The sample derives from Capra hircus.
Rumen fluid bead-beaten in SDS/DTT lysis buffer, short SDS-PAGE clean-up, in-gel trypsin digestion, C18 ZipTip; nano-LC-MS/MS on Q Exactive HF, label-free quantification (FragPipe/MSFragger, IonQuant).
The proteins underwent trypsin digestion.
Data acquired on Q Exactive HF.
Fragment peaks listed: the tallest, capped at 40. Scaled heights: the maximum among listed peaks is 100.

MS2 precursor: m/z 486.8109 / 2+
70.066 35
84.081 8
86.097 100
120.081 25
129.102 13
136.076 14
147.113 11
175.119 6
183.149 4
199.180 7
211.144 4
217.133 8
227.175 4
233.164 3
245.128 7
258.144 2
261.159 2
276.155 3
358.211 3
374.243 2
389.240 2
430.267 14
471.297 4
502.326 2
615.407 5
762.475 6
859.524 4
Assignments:
- y1 +K, 147.113
- y2 +E, 276.155
- y3 +L, 389.240
- y4 +I, 502.326
- y5 +I, 615.407
- y7 +LM, 859.524
- y7++, 430.267
- b2 +LL, 227.175
- b3 +M, 358.211
- b4 +I, 471.297
- y1-H2O, 129.102
- y2-H2O, 258.144
- a2, 199.180
- imm K-NH3, 84.081
- imm L/I, 86.097
Possible peptides:
- LLMIILEK	low, 50%
- LLMLLLEK	low, 50%